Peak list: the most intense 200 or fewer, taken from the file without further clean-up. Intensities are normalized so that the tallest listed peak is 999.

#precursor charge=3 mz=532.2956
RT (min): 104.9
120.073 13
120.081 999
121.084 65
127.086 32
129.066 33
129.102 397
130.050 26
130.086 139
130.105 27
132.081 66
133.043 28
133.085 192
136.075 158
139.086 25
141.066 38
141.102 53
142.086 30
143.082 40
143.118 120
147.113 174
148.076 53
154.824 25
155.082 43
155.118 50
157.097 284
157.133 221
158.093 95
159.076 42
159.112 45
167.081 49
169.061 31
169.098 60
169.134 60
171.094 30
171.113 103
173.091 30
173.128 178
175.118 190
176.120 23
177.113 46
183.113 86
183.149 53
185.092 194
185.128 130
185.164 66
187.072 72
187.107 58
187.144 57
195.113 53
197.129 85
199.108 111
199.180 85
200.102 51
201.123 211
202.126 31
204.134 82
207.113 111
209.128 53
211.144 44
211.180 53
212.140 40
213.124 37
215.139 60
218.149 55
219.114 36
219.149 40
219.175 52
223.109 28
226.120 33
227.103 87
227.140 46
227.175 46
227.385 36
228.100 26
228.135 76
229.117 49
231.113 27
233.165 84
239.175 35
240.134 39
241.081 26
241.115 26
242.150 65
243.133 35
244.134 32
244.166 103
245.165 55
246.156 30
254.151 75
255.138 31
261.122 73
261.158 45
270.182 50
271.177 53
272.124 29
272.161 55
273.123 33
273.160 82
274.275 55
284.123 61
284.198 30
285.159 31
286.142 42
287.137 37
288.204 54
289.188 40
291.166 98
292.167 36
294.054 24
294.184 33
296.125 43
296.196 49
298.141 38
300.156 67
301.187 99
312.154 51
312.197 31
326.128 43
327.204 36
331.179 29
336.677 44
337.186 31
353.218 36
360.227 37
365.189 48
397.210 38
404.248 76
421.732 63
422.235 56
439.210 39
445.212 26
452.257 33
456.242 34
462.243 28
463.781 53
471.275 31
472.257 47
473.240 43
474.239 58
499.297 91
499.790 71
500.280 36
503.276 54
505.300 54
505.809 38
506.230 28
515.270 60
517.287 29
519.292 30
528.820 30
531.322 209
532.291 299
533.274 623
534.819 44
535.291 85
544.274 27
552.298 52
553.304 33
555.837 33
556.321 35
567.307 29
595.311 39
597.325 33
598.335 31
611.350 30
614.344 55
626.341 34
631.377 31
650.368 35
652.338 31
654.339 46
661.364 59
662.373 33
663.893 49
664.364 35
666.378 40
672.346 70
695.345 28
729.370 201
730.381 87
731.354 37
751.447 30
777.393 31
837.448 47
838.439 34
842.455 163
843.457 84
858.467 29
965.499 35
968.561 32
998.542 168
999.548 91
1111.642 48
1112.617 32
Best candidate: SPEGLLGVLGHMLSGK [very strong]
Modified residues: none
Chemical formula: C70H119N19O21S
Calculated mass: 1593.8549 Da
Error: +6.3 ppm
Share of listed intensity explained: 26%
Backbone bonds with an ion: 12 of 15
From protein: Mediator of RNA polymerase II transcription subunit 24 (MED24, O75448)
Location: 431-446
Measured neutral mass: 1593.865 Da
Annotated peaks: 129.102 y1-H2O, 130.086 y1-NH3, 130.105 y1-H2O isotope, 147.113 y1, 157.097 a2, 167.081 b2-H2O, 185.092 b2, 187.107 y2-NH3, 204.134 y2, 270.182 int LGV, 284.123 int PEG, 284.198 int GLL, 286.142 a3, 291.166 y3, 292.167 y3 isotope, 296.125 b3-H2O, 300.156 int EGL, 326.128 int GHM, 327.204 int GVLG, 336.677 y6++, 365.189 y7++, 397.210 int PEGL, 404.248 y4, 421.732 y8++, 422.235 y8++ isotope, 439.210 int LGHM, 532.291 precursor+++, 535.291 y5, 556.321 y11++, 597.325 b6, 654.339 b7, 672.346 y6, 729.370 y7, 842.455 y8, 843.457 y8 isotope, 998.542 y10, 999.548 y10 isotope

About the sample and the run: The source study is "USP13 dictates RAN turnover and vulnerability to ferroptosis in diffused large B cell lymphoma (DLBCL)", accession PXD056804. Species of origin: Homo sapiens. Protein cleavage by trypsin. The instrument in this experiment was Q Exactive; ions were fragmented by HCD.